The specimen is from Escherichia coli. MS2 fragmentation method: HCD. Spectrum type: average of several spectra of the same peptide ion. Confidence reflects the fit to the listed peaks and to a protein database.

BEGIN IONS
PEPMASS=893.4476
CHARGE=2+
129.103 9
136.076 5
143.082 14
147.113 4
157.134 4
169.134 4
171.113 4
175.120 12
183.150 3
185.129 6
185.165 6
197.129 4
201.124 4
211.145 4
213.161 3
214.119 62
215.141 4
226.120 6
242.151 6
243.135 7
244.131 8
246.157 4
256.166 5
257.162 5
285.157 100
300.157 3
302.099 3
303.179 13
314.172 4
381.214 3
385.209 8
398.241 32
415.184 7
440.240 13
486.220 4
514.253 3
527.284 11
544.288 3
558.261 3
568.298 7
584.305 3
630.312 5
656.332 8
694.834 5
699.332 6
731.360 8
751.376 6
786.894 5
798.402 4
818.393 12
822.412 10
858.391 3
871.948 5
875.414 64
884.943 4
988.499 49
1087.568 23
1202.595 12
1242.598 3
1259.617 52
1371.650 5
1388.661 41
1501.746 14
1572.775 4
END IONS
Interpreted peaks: {"136.076": "imm. Y", "143.082": "b1", "157.134": "int(AL-CO)", "171.113": "int(LG)", "175.120": "y1", "185.129": "int(AL)", "185.165": "int(VL-CO)", "213.161": "int(VL)", "214.119": "b2", "215.141": "int(LE-CO)", "243.135": "int(LE)", "246.157": "y2", "256.166": "int(AAL)", "257.162": "a3", "285.157": "b3", "300.157": "int(LEG)", "302.099": "int(EGD)", "303.179": "y3", "314.172": "int(ALE)", "385.209": "int(AALE)", "398.241": "b4", "415.184": "int(LEGD)", "440.240": "y4", "527.284": "b5", "544.288": "y10(2+)", "568.298": "y5", "584.305": "b6", "630.312": "y12(2+)", "694.834": "y13(2+)", "699.332": "b7", "731.360": "y6", "751.376": "y14(2+)", "786.894": "y15(2+)", "798.402": "b8", "818.393": "y7", "822.412": "y16(2+)", "858.391": "y8-NH3", "875.414": "y8", "884.943": "parent-NH3(2+)", "988.499": "y9", "1087.568": "y10", "1202.595": "y11", "1242.598": "y12-NH3", "1259.617": "y12", "1388.661": "y13", "1501.746": "y14", "1572.775": "y15"}
Candidates:
- (carb)-VAALEGDVLGSYQHGAR (confident, 99%)
Modified residues: carbamylation on the N-terminus
Molecular formula: C76H120N24O26
Calculated mass: 1784.8806 Da
Matched intensity: 89%
Backbone bonds with an ion: 16 of 16